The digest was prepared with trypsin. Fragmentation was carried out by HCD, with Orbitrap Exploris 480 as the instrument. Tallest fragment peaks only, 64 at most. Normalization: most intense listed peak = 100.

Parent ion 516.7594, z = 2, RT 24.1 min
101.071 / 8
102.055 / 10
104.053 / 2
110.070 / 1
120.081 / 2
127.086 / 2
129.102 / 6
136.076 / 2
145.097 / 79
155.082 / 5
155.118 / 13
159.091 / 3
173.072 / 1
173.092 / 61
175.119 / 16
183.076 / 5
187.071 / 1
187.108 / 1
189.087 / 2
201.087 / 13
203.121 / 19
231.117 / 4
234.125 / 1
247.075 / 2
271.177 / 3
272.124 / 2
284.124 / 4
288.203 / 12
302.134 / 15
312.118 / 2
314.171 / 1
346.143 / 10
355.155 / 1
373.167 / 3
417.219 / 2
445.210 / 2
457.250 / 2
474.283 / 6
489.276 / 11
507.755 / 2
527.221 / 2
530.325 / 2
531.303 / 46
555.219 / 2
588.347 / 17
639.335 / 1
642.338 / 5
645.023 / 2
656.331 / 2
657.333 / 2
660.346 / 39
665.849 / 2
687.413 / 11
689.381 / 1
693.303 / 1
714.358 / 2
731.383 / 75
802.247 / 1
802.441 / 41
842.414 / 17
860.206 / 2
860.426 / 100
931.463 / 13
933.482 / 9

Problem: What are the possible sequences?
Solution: TAEAEGWLR, firm

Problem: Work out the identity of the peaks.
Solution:
m/z 175.119: y1 +R
m/z 288.203: y2 +L
m/z 474.283: y3 +W
m/z 531.303: y4 +G
m/z 660.346: y5 +E
m/z 731.383: y6 +A
m/z 860.426: y7 +E
m/z 931.463: y8 +A
m/z 173.092: b2 +TA
m/z 302.134: b3 +E
m/z 271.177: y2-NH3
m/z 642.338: y5-H2O
m/z 714.358: y6-NH3
m/z 842.414: y7-H2O
m/z 155.082: b2-H2O
m/z 284.124: b3-H2O
m/z 145.097: a2
m/z 507.755: precursor-H2O 2+
m/z 183.076: int(AE-H2O)
m/z 187.071: int(EG)
m/z 201.087: int(AE)
m/z 272.124: int(AEA)
m/z 102.055: E immonium
m/z 159.091: W immonium
Probably mixed in: VMDVVSNLR (2+, m/z 516.78): b2 231.117, b3 346.143, b4 445.210, y4 489.276, y5 588.347, y6 687.413, y7 802.441, y8 933.482